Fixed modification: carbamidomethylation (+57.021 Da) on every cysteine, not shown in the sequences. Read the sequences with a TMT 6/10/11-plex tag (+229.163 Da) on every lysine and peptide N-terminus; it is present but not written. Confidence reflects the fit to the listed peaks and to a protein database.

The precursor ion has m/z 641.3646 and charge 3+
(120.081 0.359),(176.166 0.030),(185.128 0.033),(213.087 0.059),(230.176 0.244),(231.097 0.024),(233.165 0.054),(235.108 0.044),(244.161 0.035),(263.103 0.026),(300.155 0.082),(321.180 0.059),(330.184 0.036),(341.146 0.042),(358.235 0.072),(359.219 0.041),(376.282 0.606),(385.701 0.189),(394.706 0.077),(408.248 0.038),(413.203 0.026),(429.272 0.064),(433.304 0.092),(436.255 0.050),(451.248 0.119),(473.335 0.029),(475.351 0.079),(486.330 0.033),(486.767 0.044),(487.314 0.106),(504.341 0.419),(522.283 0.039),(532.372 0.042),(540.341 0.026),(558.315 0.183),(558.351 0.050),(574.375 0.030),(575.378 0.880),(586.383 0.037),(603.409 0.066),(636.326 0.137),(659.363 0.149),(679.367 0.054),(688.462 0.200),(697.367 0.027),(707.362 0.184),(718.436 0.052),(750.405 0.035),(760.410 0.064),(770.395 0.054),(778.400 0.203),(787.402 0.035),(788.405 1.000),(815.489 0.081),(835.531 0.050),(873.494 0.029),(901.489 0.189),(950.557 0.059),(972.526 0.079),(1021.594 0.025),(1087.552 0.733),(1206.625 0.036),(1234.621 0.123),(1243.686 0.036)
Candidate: QAETEIADFIAQK - 99%
PTMs: only the fixed ones; Formula: C80[13C]8H142N18[15N]2O27; Mass error: +8.2 ppm; Cleavages seen: 12 of 12; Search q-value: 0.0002; Protein match: Protein GnsA (gnsA, P0AC92); Organism: Escherichia coli
Ion assignments: 788.405 (b5), 575.378 (y3), 1087.552 (b8), 376.282 (y1), 504.341 (y2), 120.081 (imm. F), 688.462 (y4), 901.489 (b6), 558.315 (b3), 659.363 (b4), 1234.621 (b9), 487.314 (y2-NH3), 300.155 (internal IAD), 972.526 (b7), 358.235 (b1), 760.410 (a5), 429.272 (b2), 213.087 (internal ET-H2O), 950.557 (y6), 770.395 (b5-H2O), 835.531 (y5), 558.351 (y3-NH3), 235.108 (internal DF-CO), 1206.625 (a9), 244.161 (y2-NH3^2), 486.330 (y2-H2O), 185.128 (internal IA), 873.494 (a6), 263.103 (internal DF), 1021.594 (y7), 231.097 (internal ET)

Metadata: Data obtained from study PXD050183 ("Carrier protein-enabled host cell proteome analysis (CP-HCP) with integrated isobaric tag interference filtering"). Origin (species): Escherichia coli. Conditions of this sample: strain: DH5-alpha; material: cell lysate digest; medium: LB broth. Proteins were proteolysed with trypsin. Mass spectrometer: Orbitrap Fusion. Fragmentation method: HCD.